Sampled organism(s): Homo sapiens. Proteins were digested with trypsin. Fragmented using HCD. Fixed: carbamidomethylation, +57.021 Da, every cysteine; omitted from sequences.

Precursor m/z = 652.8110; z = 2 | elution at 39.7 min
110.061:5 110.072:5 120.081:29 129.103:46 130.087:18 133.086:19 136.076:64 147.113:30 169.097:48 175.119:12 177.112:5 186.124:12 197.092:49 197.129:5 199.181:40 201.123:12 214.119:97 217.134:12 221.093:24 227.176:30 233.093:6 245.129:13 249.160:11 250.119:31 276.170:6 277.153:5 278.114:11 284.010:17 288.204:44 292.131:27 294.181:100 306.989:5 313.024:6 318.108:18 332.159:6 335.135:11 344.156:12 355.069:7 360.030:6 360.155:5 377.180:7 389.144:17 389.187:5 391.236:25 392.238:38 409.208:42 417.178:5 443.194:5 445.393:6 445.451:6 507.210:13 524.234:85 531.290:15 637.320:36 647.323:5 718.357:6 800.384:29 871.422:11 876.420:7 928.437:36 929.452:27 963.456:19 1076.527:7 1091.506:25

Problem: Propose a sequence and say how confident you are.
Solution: {"VNYGAYIN(deam)DFK": "99%"}

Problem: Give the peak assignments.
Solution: {"y1+": 147.113, "y2+": 294.181, "y3+": 409.208, "y4+": 524.234, "y5+": 637.320, "y6+": 800.384, "y7+": 871.422, "y8+": 928.437, "y9+": 1091.506, "b2+": 214.119, "b3+": 377.180, "y1-H2O+": 129.103, "y1-NH3+": 130.087, "y2-H2O+": 276.170, "y2-NH3+": 277.153, "y4-NH3+": 507.210, "b2-NH3+": 197.092, "b3-NH3+": 360.155, "b4-NH3+": 417.178, "a2+": 186.124, "internal-YG": 221.093, "internal-NY-CO": 250.119, "internal-NY": 278.114, "internal-YGA": 292.131, "internal-NYG": 335.135, "immonium F": 120.081, "immonium Y": 136.076}

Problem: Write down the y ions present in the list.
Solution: y1, y2, y3, y4, y5, y6, y7, y8 and y9.

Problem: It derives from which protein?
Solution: Beta-galactosidase (GLB1, P16278), residues 483 to 493.

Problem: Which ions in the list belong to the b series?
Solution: b2 and b3.

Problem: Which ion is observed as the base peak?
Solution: Ion y2+ is the peak at m/z 294.181: the last 2 residues (FK), charge 1+.